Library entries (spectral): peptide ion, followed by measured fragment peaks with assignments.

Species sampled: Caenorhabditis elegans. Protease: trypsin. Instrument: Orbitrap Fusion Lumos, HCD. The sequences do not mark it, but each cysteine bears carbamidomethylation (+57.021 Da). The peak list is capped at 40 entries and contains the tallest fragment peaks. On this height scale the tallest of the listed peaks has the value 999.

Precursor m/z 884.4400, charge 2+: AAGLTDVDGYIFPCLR
115.227 (115),
119.599 (117),
129.103 (241),
136.076 (480) Y immonium,
143.686 (140),
175.119 (491) y1+,
178.244 (438),
200.102 (309) b3+,
206.877 (219),
219.292 (183),
230.115 (192),
249.161 (244),
262.151 (225),
285.193 (412),
511.260 (232) b6-H2O+,
545.294 (742) y4+,
546.286 (312),
678.268 (188),
692.364 (519) y5+,
693.358 (342),
805.440 (253) y6+,
828.534 (225),
952.458 (260),
1025.527 (999) y8+,
1140.560 (835) y9+,
1214.553 (344),
1239.620 (313) y10+,
1240.643 (230),
1279.649 (423),
1354.641 (450) y11+,
1455.688 (375) y12+,
1456.707 (487),
1492.678 (333)
Certainty: 99%

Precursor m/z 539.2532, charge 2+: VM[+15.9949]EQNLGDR
127.277 (61),
134.788 (63),
135.749 (62),
140.523 (70),
141.791 (66),
143.114 (73),
166.087 (488),
178.244 (158),
223.065 (100),
247.113 (118) b2+,
298.276 (105),
299.065 (175),
300.064 (172),
301.061 (142),
302.060 (117),
347.169 (184) y3+,
366.932 (103),
418.037 (106),
457.721 (108) y8-CH4SO++,
489.727 (120) y8++,
507.257 (304) parent-CH4SO++,
507.769 (117),
574.299 (237) y5+,
576.748 (109),
625.244 (91),
628.903 (103),
645.360 (128),
702.357 (228) y6+,
787.703 (99),
831.400 (999) y7+,
978.439 (144) y8+
Certainty: 99%

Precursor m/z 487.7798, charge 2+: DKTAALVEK
129.103 (458) y1-H2O+,
129.113 (49),
147.114 (119) y1+,
178.238 (55),
184.109 (51),
198.126 (43),
209.093 (182),
226.120 (387) b2-H2O+,
231.098 (61),
240.135 (48),
241.084 (90),
244.131 (328) b2+,
256.167 (44) int(AAL),
258.147 (185) y2-H2O+,
275.210 (124),
276.157 (190) y2+,
283.143 (56),
329.219 (61),
345.181 (86) b3+,
357.216 (142) y3-H2O+,
370.128 (85),
374.278 (72),
375.227 (163) y3+,
375.276 (48),
421.757 (70) y8-NH3++,
430.269 (129) y8++,
438.272 (57),
456.286 (105),
470.255 (46),
473.347 (207),
478.280 (142),
478.779 (290) parent-H2O++,
483.208 (65),
559.349 (171) y5+,
586.432 (90),
600.339 (62) b6+,
630.386 (421) y6+,
713.424 (143) y7-H2O+,
715.473 (123),
731.433 (999) y7+
Certainty: 99%

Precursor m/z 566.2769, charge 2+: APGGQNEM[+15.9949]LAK
116.650 (68),
120.298 (64),
141.103 (107) a2+,
147.114 (93) y1+,
153.539 (78),
158.965 (280),
169.098 (87) b2+,
174.422 (79),
178.244 (150),
201.125 (707) y2-NH3+,
201.509 (82),
209.458 (101),
212.844 (111),
218.152 (94) y2+,
229.120 (402),
300.157 (321),
451.740 (252),
484.260 (140),
498.762 (591) y10-CH4SO++,
530.762 (999) y10++,
534.279 (177) parent-CH4SO++,
534.792 (109),
558.292 (131),
663.903 (114),
689.362 (315),
743.413 (147),
760.402 (336),
831.435 (451),
857.463 (114),
894.673 (105),
899.456 (331),
902.472 (525),
906.424 (116) y8+,
963.459 (328) y9+
Certainty: 99%